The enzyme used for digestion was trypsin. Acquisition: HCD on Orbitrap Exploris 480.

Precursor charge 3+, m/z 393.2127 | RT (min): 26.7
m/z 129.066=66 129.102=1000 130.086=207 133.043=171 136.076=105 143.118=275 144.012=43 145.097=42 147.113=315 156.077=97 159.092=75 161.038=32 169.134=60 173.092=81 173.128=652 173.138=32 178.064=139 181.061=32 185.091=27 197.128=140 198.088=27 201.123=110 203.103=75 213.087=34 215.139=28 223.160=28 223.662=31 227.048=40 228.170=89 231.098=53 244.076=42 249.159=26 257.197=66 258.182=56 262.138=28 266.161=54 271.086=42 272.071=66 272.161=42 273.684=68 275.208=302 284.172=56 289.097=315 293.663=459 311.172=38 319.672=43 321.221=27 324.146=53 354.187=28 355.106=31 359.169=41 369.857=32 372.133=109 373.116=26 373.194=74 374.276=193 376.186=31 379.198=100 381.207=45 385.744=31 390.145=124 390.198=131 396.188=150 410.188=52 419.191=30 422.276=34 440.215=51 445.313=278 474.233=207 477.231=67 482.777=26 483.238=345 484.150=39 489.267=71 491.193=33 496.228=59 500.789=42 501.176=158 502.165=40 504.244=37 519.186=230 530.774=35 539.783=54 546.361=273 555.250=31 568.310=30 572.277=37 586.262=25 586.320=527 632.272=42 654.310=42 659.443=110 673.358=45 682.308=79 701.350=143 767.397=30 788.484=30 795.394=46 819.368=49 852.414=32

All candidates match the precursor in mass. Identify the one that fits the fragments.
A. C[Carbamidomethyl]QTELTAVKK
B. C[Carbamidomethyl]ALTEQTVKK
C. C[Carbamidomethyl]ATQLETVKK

Final answer: A, C[Carbamidomethyl]QTELTAVKK. Count of matched b and y ions: 13 for A, 3 for B and 3 for C.

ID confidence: high
Marked peaks: 129.102 -> y1-18 | 130.086 -> y1-17 | 133.043 -> a1 | 147.113 -> y1 | 223.160 -> y4^2 | 257.197 -> y2-18 | 258.182 -> y2-17 | 271.086 -> b2-18 | 272.071 -> b2-17 | 272.161 -> internal TAV | 273.684 -> y5^2 | 275.208 -> y2 | 289.097 -> b2 | 321.221 -> y6-18^2 | 372.133 -> b3-18 | 373.116 -> b3-17 | 374.276 -> y3 | 385.744 -> y7-18^2 | 390.145 -> b3 | 445.313 -> y4 | 491.193 -> a4 | 500.789 -> y9-17^2 | 501.176 -> b4-18 | 502.165 -> b4-17 | 519.186 -> b4 | 546.361 -> y5 | 632.272 -> b5 | 659.443 -> y6 | 788.484 -> y7